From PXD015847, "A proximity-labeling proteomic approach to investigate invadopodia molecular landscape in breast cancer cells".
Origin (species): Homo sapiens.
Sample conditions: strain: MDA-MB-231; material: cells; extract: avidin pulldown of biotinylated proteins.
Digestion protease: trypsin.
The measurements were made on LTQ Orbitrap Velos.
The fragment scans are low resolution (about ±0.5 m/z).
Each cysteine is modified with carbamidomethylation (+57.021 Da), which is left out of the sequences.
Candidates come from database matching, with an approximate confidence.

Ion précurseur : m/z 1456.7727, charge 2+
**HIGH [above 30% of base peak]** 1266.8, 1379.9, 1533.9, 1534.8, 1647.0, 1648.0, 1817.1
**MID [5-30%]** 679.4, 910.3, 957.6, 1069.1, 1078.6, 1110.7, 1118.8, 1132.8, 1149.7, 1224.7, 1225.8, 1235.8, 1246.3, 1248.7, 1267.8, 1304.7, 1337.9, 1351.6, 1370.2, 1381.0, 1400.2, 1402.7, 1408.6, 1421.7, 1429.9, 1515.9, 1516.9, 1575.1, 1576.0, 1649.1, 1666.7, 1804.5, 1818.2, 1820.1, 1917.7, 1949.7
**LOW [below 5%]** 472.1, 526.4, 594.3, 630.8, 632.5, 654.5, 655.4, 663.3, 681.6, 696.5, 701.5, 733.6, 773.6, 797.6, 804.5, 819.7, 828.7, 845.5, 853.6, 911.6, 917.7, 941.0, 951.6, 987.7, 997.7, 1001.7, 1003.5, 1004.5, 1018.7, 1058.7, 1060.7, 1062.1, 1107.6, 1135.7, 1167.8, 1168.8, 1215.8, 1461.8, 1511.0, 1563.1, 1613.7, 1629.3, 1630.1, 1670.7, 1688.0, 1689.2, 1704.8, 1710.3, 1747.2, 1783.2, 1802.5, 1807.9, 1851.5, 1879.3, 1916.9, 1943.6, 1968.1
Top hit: (+27.99)-QILGQLDGGSVAVLPVIDSTNQYLLDR
P(correct): 0.40
Alternative assignments: nothing close
Observed mass: 2911.531 Da
Fragment assignments: {"y5": 679.4, "y10": 1224.7, "y11": 1337.9, "y13": 1533.9, "y14": 1647.0, "y16": 1817.1, "b6": 681.6, "b8": 853.6, "b10": 997.7, "b12": 1167.8, "b13": 1266.8, "b14": 1379.9, "b16": 1576.0, "y13-H2O": 1515.9, "y13-NH3": 1516.9, "b11-H2O": 1078.6, "b12-H2O": 1149.7, "b12 M+1": 1168.8, "b13 M+1": 1267.8, "b14 M+1": 1381.0, "y13 M+1": 1534.8, "y14 M+1": 1648.0, "y16 M+1": 1818.2}